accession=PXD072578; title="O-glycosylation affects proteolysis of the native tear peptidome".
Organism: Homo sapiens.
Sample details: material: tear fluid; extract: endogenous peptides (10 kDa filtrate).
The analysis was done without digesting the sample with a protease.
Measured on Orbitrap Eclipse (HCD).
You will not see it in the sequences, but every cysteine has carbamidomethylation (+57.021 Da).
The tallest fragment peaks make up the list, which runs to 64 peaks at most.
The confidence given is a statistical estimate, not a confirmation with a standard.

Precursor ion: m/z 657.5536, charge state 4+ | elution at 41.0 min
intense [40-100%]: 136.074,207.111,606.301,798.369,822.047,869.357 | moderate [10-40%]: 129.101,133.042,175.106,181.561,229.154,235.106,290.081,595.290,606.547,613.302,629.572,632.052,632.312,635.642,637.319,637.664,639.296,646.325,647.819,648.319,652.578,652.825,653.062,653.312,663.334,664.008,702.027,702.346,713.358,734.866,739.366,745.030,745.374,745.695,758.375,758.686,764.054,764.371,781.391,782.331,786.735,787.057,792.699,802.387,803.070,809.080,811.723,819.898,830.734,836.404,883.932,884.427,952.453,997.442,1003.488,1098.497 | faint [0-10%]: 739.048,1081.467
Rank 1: YACEVTHQGLSSPVTKSFNRGEC
Match confidence: 99%
Modified residues: only the fixed ones; Matched intensity: 49%; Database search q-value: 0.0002; Stretches of unproven order: V5-T6, G9-S12, P13-V14, F18-C23
Peak labels:
- imm C(cam), 133.04
- imm Y, 136.07
- a2, 207.11
- b2, 235.11
- y2-18, 290.08
- y11-17^2, 639.30
- y11^2, 647.82
- y11^2 iso1, 648.32
- p-18^4, 653.06
- p-18^4 iso1, 653.31
- y19^3, 702.03
- y20^3, 745.03
- y6, 782.33
- y21^3, 798.37
- y15^2, 819.90
- y22^3, 822.05
- y7, 869.36
- y16^2, 883.93
- y16^2 iso1, 884.43
- y17^2, 952.45
- y8, 997.44
- y9-17, 1081.47
- y9, 1098.50